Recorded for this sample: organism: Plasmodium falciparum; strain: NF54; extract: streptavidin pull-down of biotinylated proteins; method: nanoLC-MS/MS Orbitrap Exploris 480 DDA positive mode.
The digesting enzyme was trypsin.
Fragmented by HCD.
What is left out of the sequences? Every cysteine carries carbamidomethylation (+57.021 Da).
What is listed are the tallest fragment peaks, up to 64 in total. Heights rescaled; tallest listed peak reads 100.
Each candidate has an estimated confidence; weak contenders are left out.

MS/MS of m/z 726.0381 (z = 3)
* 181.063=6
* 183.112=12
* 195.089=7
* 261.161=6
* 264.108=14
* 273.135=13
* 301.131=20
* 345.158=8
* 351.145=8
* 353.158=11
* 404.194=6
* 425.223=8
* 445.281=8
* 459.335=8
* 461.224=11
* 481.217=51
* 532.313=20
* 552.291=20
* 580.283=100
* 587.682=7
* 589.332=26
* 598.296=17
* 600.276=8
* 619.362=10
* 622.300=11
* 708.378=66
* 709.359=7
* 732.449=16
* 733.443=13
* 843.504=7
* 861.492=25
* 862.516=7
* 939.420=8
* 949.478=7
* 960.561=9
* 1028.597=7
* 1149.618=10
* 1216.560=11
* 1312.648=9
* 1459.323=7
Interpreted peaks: 459.335 y4, 619.362 y5, 732.449 y6, 861.492 y7, 960.561 y8, 1216.560 b11, 600.276 b11-NH3(2+), 183.112 a2
Leading candidate: (pyro)-QVMEDKLSTSNVEICAIKK
Conf.: fairly high, 90%
PTMs: cyclisation to pyroglutamate on the N-terminus | Elemental formula: C92H158N24O32S2 | Calculated monoisotopic mass: 2175.0915 Da | Precursor error: +0.4 ppm | Bond coverage: 5 of 18 | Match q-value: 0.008